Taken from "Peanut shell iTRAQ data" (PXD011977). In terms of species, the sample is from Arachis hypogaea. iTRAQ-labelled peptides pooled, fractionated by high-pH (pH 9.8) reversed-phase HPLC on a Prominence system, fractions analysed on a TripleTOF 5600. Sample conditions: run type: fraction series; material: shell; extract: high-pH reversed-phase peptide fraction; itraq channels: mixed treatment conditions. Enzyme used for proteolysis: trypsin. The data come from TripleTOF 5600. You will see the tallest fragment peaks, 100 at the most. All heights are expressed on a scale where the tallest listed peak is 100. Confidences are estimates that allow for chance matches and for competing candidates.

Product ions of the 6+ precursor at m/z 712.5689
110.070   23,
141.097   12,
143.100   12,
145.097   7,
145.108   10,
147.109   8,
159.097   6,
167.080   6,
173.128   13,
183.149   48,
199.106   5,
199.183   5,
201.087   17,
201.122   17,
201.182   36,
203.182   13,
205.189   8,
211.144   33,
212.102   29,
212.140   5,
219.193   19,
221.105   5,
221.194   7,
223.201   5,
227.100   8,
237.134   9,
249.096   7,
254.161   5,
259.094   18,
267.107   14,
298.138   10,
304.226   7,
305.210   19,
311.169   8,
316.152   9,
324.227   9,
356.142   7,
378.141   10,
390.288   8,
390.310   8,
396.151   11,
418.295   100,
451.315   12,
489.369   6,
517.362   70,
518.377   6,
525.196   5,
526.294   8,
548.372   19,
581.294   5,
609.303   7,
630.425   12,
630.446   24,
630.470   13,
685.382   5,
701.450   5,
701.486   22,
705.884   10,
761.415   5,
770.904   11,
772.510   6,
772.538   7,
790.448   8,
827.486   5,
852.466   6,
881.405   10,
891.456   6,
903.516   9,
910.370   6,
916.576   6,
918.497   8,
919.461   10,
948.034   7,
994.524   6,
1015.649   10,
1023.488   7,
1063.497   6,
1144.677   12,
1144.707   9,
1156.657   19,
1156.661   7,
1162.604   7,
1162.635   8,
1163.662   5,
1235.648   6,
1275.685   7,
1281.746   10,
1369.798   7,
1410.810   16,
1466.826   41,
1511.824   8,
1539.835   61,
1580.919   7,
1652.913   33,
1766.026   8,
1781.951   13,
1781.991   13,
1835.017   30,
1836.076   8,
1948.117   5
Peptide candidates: {"[iTRAQ8plex]-IVLAASGVEHEELLSIAEPLLSDLPNVPRPEEPK[iTRAQ8plex]": "99%"}
Modified residues: an iTRAQ 8-plex tag on the N-terminus and an iTRAQ 8-plex tag on K34
Matched intensity: 66%
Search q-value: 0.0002
Fragment assignments: 110.07 is imm(H), 173.13 is internal-LS-CO, 183.15 is internal-PL-CO, 201.09 is internal-AE, 201.12 is internal-LS, 211.14 is internal-PL, 212.10 is internal-PN, 249.10 is internal-EH-H2O, 254.16 is internal-PR, 259.09 is internal-EE, 267.11 is internal-EH, 298.14 is internal-AEP, 305.21 is whole tag, 311.17 is internal-PNV, 316.15 is internal-LSD, 324.23 is internal-PLL, 356.14 is internal-PEE, 378.14 is internal-EHE-H2O, 390.31 is a1, 396.15 is internal-EHE, 418.30 is b1, 451.32 is y1, 489.37 is a2, 517.36 is b2, 525.20 is internal-EHEE, 548.37 is y2, 630.45 is b3, 685.38 is y9++, 701.49 is b4, 761.42 is b12-H2O++, 772.51 is b5, 790.45 is y11++, 903.52 is y5, 916.58 is b7, 948.03 is y14++, 1015.65 is b8, 1144.68 is b9, 1156.66 is y7, 1281.75 is b10, 1369.80 is y9, 1410.81 is b11, 1466.83 is y10, 1539.84 is b12, 1652.91 is b13, 1766.03 is b14, 1781.95 is y13, 1835.02 is b15-H2O, 1948.12 is b16-H2O